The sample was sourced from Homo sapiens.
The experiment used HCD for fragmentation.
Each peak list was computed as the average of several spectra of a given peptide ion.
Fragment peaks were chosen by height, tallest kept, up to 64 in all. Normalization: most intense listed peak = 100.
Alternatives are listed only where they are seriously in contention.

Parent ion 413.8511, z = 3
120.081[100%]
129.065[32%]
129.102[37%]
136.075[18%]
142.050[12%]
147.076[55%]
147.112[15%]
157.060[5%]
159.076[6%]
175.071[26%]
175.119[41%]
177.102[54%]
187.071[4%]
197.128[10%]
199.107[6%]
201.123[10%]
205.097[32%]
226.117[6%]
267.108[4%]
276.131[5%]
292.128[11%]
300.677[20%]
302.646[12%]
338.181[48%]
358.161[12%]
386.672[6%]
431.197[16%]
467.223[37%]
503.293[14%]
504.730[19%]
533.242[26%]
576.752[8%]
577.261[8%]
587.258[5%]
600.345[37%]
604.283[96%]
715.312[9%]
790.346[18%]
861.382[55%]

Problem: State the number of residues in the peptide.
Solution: 10 residues.

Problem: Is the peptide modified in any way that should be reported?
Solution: No, there is none to report.

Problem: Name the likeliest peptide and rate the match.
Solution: SSDFAQHEYR, probability 0.99

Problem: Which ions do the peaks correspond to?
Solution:
| m/z | ion |
|---|---|
| 120.081 | immonium F |
| 604.283 | y4 |
| 147.076 | a2 |
| 338.181 | y2 |
| 175.119 | y1 |
| 467.223 | y3 |
| 533.242 | y8++ |
| 175.071 | b2 |
| 136.075 | immonium Y |
| 302.646 | y4++ |
| 358.161 | y5-NH3++ |
| 715.312 | y5-NH3 |
| 576.752 | y9++ |
| 577.261 | y9++ iso1 |
| 157.060 | b2-H2O |
| 587.258 | y4-NH3 |
| 267.108 | HE internal |